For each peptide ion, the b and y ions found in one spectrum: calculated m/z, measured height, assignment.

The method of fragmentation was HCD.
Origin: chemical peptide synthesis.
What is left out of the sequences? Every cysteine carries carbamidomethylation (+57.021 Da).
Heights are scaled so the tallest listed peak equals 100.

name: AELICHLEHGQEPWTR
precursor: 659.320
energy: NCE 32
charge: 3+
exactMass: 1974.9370
mzs: [175.1190,201.0870,276.1666,280.1530,314.1711,408.7036,427.2551,437.2143,462.2459,505.7438,552.2687,559.2987,570.2651,580.7795,587.2858,626.8071,644.8088,688.3413,695.3365,709.3301,724.3447,775.3519,816.3999,831.8939,837.4287,873.4213,888.4359,952.9572,966.4713,1010.4802,1103.5303,1139.5228,1160.5518,1252.6069,1389.6658,1417.6528,1549.6964]
intensities: [15,100,4,7,53,1,4,1,5,20,6,76,4,4,3,12,4,20,49,6,5,98,13,54,6,54,48,6,7,32,1,27,1,16,4,1,2]
label: ["y1","b2","y2","y4++","b3","y6++","b4","y7++","y3","y8++","b9++","y4","y9++","b10++","b5","y10++","b11++","y5","y11++","b12++","b6","y12++","y6","y13++","b7","y7","y14++","y15++","b8","y8","b9","y9","b10","y10","y11","b12","y12"]

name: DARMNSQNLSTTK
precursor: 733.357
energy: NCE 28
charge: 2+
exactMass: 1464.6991
mzs: [147.1128,248.1605,343.1725,349.2082,436.2402,459.1983,515.7404,549.3243,559.2564,640.3248,663.3672,675.8433,803.3464,917.3894,992.5007,1030.4735,1117.5055,1123.5413,1218.5531,1319.6008]
intensities: [17,22,2,13,17,7,8,4,4,3,3,100,7,11,3,15,14,5,8,4]
label: ["y1","y2","b3","y3","y4","b8++","b9++","y5","b10++","y11++","y6","y12++","b7","b8","y9","b9","b10","y10","b11","b12"]

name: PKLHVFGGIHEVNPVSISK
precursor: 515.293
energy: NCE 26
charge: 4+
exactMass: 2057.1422
mzs: [147.1128,234.1448,238.6526,288.1868,315.6947,347.2289,361.7210,362.8784,405.8926,434.2609,438.9154,475.2845,476.2980,476.9297,509.2806,543.8140,555.3011,608.3353,611.6721,630.3821,640.3539,654.3704,657.8695,668.8646,714.8909,742.3988,744.4250,791.9330,843.4935,856.4676,972.5360]
intensities: [11,19,3,34,16,8,14,18,55,56,21,9,13,50,18,15,5,33,5,38,3,22,16,27,100,42,31,7,10,5,4]
label: ["y1","y2","b4++","b5++","y6++","y3","b6++","b10+++","b11+++","y4","b12+++","b9++","b4","b13+++","b14+++","b10++","y10++","b11++","y17+++","y6","y12++","y18+++","b12++","y13++","b13++","y14++","y7","y15++","y8","b16++","y9"]

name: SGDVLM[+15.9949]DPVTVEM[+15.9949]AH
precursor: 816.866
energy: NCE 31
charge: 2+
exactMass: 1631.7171
mzs: [145.0608,156.0768,227.1139,260.0877,359.1561,374.1493,450.2182,472.2402,503.1919,507.7317,581.2494,602.2603,619.2756,637.7914,687.3256,703.3079,734.3026,802.3763,831.3553,899.4291,930.4237,1014.4561,1031.4714,1130.5398,1161.4915,1274.5756]
intensities: [4,23,11,100,51,15,5,24,28,1,3,17,9,5,1,30,9,4,1,64,2,30,1,1,21,11]
label: ["b2","y1","y2","b3","b4","y3","y8++","b5","y4","y9++","y10++","y5","b6","y11++","y12++","y6","b7","y7","b8","y8","b9","y9","b10","b11","y10","y11"]

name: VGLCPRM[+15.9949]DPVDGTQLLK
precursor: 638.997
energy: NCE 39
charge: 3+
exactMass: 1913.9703
mzs: [147.1128,157.0972,187.1441,260.1969,270.1812,373.2809,659.4086,743.3901,774.4356,823.4055,873.5040,908.4583,945.4281,970.5568,1042.4808]
intensities: [100,44,9,64,24,36,45,24,55,8,12,18,20,38,13]
label: ["y1","b2","y3++","y2","b3","y3","y6","y13++","y7","y14++","y8","y16++","b8","y9","b9"]

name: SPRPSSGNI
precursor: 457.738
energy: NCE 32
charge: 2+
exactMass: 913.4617
mzs: [132.1019,185.0921,246.1448,263.1426,303.1663,306.6586,335.1694,341.1932,390.1983,392.1908,414.2221,438.2459,525.2780,574.2831,612.3100,669.3315,730.3842,783.3744,827.4370]
intensities: [30,6,6,2,1,2,6,23,1,6,1,2,15,2,19,65,3,100,1]
label: ["y1","b2","y2","b5++","y3","b6++","b7++","b3","y4","b8++","y8++","b4","b5","y6","b6","b7","y7","b8","y8"]

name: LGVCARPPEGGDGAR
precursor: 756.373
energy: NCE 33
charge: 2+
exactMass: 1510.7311
mzs: [171.1128,175.1190,303.1775,428.2014,430.2119,506.2520,532.2474,541.7705,657.3501,758.3428,855.3955,980.4982,1209.5681,1266.5896,1337.6267]
intensities: [2,29,100,9,2,3,22,6,39,4,75,21,72,2,8]
label: ["b2","y1","y3","y9++","b4","y10++","y6","y11++","b6","y8","y9","b9","b12","b13","b14"]

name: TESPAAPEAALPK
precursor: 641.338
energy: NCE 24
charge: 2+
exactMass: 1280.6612
mzs: [147.1128,231.0975,244.1656,318.1296,482.7767,486.2195,526.2928,557.2566,725.4192,796.4564,867.4935,964.5462,1051.5782]
intensities: [8,44,15,27,100,5,98,13,71,14,13,44,35]
label: ["y1","b2","y2","b3","y10++","b5","y11++","b6","y7","y8","y9","y10","y11"]

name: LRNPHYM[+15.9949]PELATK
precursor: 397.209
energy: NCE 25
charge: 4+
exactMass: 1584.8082
mzs: [147.1128,160.1024,216.6445,248.1605,261.1416,270.1924,309.6772,310.1534,319.1976,329.6921,384.2354,385.5186,391.2088,432.2816,464.7265,513.2529,561.3243,577.7742,618.3470,634.3162,658.3770,781.4104,928.4458]
intensities: [8,1,1,12,1,1,5,9,21,2,2,1,21,26,100,2,1,18,5,2,2,2,1]
label: ["y1","y3++","y4++","y2","b6+++","b2","b5++","b7+++","y3","y6++","b3","b9+++","b6++","y4","b7++","b8++","y5","b9++","b5","b10++","y6","b6","b7"]

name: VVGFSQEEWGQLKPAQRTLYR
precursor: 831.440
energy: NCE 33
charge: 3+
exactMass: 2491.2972
mzs: [175.1190,199.1441,256.1656,338.1823,403.2340,502.7854,566.8329,623.3749,687.4042,715.9150,808.9547,873.4759,937.9972,1002.0265,1004.5636,1045.5425,1119.0768,1147.5874,1197.1217]
intensities: [25,38,36,4,2,29,11,8,8,47,50,37,43,22,5,67,11,100,9]
label: ["y1","b2","b3","y2","b4","y8++","y9++","y10++","y11++","y12++","y13++","y14++","y15++","y16++","y8","y17++","y18++","y19++","y20++"]